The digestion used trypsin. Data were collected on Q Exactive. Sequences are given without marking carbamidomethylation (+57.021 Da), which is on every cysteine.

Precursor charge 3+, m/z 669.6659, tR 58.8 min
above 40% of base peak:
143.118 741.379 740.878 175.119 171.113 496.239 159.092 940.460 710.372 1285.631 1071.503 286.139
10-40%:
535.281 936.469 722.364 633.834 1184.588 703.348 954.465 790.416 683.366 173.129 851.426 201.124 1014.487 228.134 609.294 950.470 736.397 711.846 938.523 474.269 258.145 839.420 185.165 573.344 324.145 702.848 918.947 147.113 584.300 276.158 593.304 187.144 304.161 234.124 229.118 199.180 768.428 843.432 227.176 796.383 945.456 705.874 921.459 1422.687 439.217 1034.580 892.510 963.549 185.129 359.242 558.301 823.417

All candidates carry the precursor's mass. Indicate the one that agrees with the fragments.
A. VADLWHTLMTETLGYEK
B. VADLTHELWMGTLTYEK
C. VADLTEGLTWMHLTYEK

VADLWHTLMTETLGYEK, choice A. Number of matched b and y ions: 18 for A, 7 for B and 9 for C.

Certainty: 99%
What each peak is:
m/z 143.118: a2
m/z 147.113: y1
m/z 159.092: imm W
m/z 171.113: b2
m/z 201.124: int. DL-CO
m/z 229.118: int. DL
m/z 258.145: a3
m/z 276.158: y2
m/z 286.139: b3
m/z 324.145: int. WH
m/z 439.217: y3
m/z 496.239: y4
m/z 702.848: y12-H2O++
m/z 703.348: y12-NH3++
m/z 710.372: y6
m/z 711.846: y12++
m/z 722.364: b6
m/z 796.383: y13-NH3++
m/z 823.417: b7
m/z 839.420: y7
m/z 918.947: y15++
m/z 940.460: y8
m/z 945.456: y16-H2O++
m/z 954.465: y16++
m/z 1071.503: y9
m/z 1184.588: y10
m/z 1285.631: y11
m/z 1422.687: y12